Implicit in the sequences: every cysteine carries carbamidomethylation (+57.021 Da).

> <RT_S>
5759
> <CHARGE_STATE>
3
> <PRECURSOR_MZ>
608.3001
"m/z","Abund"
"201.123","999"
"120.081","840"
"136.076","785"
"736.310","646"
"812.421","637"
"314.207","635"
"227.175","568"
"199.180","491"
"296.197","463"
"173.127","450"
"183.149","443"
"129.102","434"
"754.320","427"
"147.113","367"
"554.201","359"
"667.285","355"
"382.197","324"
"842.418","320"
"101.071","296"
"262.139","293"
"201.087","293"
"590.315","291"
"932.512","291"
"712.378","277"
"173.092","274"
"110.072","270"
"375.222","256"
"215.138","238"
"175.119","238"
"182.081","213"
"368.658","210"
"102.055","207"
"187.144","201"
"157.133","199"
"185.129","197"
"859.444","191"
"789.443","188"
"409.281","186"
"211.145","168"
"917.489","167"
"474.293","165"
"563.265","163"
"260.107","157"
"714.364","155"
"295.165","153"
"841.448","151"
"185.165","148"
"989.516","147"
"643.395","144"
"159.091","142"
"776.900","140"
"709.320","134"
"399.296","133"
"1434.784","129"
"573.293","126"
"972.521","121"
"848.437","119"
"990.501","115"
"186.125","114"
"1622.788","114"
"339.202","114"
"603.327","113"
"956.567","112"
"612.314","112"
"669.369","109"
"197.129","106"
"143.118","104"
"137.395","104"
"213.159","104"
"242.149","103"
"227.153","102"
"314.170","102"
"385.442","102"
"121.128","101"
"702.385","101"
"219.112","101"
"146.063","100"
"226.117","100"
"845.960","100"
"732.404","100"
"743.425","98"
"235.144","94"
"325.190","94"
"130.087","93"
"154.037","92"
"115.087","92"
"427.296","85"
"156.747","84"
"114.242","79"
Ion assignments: 147.11: y1 +K | 262.14: y2 +D | 375.22: y3 +L | 474.29: y4 +V | 603.33: y5 +E | 859.44: y7 +QQ | 972.52: y8 +L | 554.20: b4 | 667.29: b5 +L | 754.32: b6 +S | 129.10: y1-H2O | 130.09: y1-NH3 | 714.36: y6-NH3 | 841.45: y7-H2O | 842.42: y7-NH3 | 736.31: b6-H2O | 368.66: b6-H2O(2+) | 146.06: a1 | 339.20: int PLQ | 101.07: Q immonium | 102.06: E immonium | 110.07: H immonium
Call: (+42.01)-MEHNLSPLQQEVLDK (prob. 90%)
PTMs: acetylation on the N-terminus; Theoretical neutral mass: 1821.8931 Da; Error: -8.0 ppm; Share of listed intensity explained: 28%; Bonds covered: 10 of 14; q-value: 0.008; Neutral mass: 1821.878 Da

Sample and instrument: The peptides result from digestion with trypsin. Fragmentation used: HCD.